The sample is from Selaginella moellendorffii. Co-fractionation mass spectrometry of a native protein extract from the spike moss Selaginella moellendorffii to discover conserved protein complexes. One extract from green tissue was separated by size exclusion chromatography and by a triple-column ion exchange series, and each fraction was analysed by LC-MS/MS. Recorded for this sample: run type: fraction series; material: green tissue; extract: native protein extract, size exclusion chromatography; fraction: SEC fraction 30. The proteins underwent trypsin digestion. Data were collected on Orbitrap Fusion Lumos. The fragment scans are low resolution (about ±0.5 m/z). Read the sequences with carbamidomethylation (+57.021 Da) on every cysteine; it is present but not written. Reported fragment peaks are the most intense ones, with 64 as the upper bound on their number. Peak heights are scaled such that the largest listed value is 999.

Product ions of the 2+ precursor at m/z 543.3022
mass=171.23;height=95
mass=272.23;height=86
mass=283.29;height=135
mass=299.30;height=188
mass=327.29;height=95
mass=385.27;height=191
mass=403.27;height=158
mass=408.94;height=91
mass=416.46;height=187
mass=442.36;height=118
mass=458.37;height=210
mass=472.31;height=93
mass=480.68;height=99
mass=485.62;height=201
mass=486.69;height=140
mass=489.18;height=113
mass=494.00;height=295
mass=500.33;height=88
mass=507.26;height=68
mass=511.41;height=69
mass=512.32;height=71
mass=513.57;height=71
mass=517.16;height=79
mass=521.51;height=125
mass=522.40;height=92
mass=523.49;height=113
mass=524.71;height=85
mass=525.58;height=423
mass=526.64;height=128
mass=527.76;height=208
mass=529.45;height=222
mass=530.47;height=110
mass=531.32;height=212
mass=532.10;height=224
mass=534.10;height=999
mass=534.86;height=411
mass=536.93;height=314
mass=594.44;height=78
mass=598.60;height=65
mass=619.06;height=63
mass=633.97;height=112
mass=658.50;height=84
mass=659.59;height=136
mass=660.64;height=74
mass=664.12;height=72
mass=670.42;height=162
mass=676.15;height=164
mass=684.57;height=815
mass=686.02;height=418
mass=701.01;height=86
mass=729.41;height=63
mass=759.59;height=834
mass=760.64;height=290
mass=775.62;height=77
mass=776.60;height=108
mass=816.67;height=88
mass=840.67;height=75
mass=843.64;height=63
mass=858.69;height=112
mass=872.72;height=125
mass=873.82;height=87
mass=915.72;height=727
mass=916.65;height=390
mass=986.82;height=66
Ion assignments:
* 416.46 = y4+
* 529.45 = y5+
* 759.59 = y7+
* 858.69 = y8+
* 915.72 = y9+
* 458.37 = y9++
* 986.82 = y10+
* 494.00 = y10++
* 171.23 = b2+
* 327.29 = b4+
* 442.36 = b5+
* 670.42 = b7+
* 511.41 = y5-H2O+
* 299.30 = a4+
* 534.10 = precursor-H2O++
* 760.64 = y7+ isotope
* 916.65 = y9+ isotope
Candidate sequences:
* VAGVDDLGLAR, secure
Calculated monoisotopic mass: 1084.5877 Da
Measured neutral mass: 1084.590 Da